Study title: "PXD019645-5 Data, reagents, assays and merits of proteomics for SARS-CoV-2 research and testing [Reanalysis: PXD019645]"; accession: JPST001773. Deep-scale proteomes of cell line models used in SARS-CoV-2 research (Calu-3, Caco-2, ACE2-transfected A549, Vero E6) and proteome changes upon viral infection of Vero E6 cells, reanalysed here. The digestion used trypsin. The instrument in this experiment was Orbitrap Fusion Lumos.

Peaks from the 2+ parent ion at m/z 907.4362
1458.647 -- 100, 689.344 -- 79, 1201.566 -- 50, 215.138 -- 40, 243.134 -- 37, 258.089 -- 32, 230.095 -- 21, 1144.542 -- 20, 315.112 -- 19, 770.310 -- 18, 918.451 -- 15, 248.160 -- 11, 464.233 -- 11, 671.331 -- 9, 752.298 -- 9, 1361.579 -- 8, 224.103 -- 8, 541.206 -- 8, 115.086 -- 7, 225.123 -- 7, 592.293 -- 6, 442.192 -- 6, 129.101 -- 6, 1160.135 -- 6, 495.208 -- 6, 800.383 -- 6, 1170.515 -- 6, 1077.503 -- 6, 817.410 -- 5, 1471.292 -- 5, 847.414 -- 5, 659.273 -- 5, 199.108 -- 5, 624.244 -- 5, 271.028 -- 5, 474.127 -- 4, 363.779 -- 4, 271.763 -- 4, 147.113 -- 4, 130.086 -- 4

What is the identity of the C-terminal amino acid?
Lysine [K].

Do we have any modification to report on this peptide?
Yes, it carries carbamidomethylation on C5.

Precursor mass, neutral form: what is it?
(m/z − 1.00728) × 2 = 1812.858 Da.

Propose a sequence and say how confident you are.
ELLPC[Carbamidomethyl]GPETQPQSETK - 99%

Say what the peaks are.
129.101 y1-H2O
130.086 y1-NH3
147.113 y1
215.138 a2
225.123 b2-H2O
230.095 int. PC[Carbamidomethyl]-CO
243.134 b2
248.160 y2
258.089 int. PC[Carbamidomethyl]
315.112 int. PC[Carbamidomethyl]G
442.192 int. PQSE
464.233 y4
541.206 int. PC[Carbamidomethyl]GPE
592.293 y5
671.331 y6-H2O
689.344 y6
800.383 y7-NH3
817.410 y7
918.451 y8
1144.542 y10
1201.566 y11
1458.647 y13